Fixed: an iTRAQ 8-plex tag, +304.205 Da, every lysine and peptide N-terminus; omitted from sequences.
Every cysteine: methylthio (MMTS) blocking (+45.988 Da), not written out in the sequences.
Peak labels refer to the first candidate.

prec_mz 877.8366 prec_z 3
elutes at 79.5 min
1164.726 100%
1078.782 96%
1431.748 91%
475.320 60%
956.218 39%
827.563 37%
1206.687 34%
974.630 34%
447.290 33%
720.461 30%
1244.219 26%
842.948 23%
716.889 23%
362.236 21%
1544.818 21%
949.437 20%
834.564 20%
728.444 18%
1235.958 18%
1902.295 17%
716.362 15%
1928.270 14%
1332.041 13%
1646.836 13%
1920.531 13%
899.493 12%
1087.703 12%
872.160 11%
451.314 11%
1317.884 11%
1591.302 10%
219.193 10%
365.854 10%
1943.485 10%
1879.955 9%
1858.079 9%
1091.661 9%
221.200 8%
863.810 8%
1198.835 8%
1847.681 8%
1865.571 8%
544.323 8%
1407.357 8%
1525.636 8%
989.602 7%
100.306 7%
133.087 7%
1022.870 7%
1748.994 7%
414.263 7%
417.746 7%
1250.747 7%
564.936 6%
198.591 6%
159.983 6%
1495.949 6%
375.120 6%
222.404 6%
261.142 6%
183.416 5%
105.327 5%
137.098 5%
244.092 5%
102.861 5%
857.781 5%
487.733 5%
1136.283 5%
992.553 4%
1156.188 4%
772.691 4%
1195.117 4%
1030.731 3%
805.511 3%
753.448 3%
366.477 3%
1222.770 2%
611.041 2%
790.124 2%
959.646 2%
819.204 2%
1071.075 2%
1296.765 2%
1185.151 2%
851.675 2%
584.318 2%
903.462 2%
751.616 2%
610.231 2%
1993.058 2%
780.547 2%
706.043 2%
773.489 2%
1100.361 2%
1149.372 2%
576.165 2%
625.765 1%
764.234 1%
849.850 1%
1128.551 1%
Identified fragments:
ion	m/z
y1	451.314
y4	720.461
y5^2	417.746
y10	1431.748
y10^2	716.362
y11	1544.818
b1	362.236
b2	475.320
b5	728.444
b7	974.630
b8	1087.703
prec-NH3^3	872.160
Candidate: GLPGVVFILPDSYINPATK and a sodium ion in place of a proton (+21.982 Da), position not fixed by the fragments (90%)

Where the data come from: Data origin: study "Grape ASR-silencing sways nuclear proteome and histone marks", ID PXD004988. The sample material stems from Vitis vinifera. Conditions of this sample: strain: 41B embryogenic cell line; material: nuclei of embryogenic suspension cells; medium: half-strength MS medium with glycerol, maltose and naphthoxyacetic acid; extract: NaCl fraction (nucleosolic proteins); itraq mix: wild type (4 channels) and VvMSA-RNAi (4 channels). Enzyme: trypsin. The mass spectrometer used for acquisition was LTQ Orbitrap Velos.